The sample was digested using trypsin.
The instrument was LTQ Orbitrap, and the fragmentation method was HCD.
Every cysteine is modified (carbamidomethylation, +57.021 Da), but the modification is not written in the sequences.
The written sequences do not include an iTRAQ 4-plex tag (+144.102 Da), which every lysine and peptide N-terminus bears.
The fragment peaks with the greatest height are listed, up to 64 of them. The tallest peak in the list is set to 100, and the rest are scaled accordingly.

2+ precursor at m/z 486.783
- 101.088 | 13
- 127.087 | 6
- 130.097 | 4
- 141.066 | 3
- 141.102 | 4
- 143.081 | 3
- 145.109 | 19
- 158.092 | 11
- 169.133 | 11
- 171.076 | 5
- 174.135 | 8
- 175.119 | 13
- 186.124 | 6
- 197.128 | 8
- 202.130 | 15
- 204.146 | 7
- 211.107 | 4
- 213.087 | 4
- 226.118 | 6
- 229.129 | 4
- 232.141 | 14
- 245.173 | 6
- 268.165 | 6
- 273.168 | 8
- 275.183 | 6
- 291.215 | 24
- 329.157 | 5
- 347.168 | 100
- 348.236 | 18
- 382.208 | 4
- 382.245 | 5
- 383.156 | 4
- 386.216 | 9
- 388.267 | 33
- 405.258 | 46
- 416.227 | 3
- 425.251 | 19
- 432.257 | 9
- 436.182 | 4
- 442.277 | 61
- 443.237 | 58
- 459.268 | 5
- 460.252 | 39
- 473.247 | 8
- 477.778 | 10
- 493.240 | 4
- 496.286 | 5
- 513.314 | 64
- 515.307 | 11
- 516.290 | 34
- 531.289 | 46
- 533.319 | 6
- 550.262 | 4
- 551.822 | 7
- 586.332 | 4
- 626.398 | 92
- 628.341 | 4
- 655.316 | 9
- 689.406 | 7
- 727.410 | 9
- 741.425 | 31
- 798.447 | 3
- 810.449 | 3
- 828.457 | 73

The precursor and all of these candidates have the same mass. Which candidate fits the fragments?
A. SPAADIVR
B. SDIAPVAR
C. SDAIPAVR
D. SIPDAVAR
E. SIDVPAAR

B
Compare the matched b and y ions: 4 for A, 12 for B, 9 for C, 8 for D and 8 for E.

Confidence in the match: very high
Peak identities:
tag ion	145.109
y1-NH3	158.092
int. PV-CO	169.133
y1	175.119
int. PV	197.128
a1	204.146
y2-NH3	229.129
b1	232.141
int. APV	268.165
b2-H2O	329.157
b2	347.168
y4-NH3	425.251
a3	432.257
y4	442.277
b3	460.252
parent-H2O²⁺	477.778
y5-NH3	496.286
y5	513.314
b4	531.289
y6	626.398
b5	628.341
b6	727.410
y7	741.425
b7	798.447